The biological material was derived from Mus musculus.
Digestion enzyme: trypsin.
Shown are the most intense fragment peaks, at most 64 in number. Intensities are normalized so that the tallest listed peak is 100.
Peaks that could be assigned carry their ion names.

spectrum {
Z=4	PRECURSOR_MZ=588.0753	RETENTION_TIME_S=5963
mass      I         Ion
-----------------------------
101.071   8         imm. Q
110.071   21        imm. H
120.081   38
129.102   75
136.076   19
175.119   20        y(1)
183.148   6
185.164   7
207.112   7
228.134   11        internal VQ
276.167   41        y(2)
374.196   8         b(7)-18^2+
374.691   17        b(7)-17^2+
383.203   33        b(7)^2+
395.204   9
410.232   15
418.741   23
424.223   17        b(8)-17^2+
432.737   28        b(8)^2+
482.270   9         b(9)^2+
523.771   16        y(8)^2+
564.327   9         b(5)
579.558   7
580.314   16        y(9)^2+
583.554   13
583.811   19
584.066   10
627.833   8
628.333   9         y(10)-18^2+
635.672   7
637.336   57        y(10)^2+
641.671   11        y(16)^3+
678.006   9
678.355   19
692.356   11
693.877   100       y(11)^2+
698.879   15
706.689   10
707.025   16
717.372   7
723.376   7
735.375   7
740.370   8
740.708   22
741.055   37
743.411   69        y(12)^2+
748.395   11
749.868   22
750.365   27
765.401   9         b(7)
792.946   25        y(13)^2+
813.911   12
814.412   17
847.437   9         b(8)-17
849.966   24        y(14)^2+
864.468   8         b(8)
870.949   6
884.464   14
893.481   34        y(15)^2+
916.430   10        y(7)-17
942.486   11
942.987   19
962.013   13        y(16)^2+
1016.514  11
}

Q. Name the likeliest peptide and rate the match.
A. KAVQHSNVVINLIGREWETR
Probability: 99%

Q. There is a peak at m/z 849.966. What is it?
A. m/z 849.966: y(14)^2+, the last 14 residues (NVVINLIGREWETR), charge 2+.

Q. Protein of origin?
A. NADH dehydrogenase [ubiquinone] 1 alpha subcomplex subunit 9, mitochondrial (Ndufa9, Q9DC69), residues 118 to 137.